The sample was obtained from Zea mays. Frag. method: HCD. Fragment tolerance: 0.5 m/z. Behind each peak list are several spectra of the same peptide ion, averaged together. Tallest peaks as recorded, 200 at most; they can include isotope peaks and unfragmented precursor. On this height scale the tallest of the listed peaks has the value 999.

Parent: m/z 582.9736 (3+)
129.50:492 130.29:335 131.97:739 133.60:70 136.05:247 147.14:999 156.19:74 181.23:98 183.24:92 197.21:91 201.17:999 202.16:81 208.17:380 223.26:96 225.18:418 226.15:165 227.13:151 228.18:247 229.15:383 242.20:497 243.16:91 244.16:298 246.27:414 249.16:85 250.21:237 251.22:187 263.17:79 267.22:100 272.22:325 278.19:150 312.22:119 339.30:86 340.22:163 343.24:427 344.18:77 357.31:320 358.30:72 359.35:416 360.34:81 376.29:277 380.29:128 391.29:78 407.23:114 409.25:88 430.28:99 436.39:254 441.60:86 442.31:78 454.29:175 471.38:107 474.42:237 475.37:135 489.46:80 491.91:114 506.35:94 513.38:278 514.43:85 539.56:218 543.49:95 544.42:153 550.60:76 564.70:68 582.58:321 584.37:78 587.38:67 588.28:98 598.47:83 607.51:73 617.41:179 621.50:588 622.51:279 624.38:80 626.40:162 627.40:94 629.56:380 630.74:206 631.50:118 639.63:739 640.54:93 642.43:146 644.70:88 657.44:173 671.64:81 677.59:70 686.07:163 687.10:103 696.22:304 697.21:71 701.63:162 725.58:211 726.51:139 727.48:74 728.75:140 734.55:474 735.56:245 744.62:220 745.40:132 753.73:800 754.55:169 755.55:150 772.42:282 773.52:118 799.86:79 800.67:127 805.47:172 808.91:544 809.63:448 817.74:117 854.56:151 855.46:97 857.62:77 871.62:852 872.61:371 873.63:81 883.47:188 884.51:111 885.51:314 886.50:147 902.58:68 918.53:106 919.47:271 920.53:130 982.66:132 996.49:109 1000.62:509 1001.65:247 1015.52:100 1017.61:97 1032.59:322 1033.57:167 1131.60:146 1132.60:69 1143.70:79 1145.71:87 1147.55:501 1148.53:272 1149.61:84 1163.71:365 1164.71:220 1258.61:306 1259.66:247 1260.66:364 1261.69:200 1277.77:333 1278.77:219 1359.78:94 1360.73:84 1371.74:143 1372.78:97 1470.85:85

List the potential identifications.
LQDINYEHLFDLVK - secure, 99%

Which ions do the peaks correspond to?
136.05  imm Y
147.14  y1
225.18  b2-NH3
242.20  b2
246.27  y2
340.22  b3-NH3
357.31  b3
358.30  b3+i
359.35  y3
360.34  y3+i
436.39  y7(2+)
442.31  a4
474.42  y4
621.50  y5
622.51  y5+i
639.63  y10(2+)
686.07  b11-H2O(2+)
696.22  y11(2+)
734.55  y6
735.56  y6+i
753.73  y12(2+)
817.74  y13(2+)
871.62  y7
872.61  y7+i
1000.62  y8
1001.65  y8+i
1163.71  y9
1164.71  y9+i
1277.77  y10
1278.77  y10+i

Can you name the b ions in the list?
b2 and b3.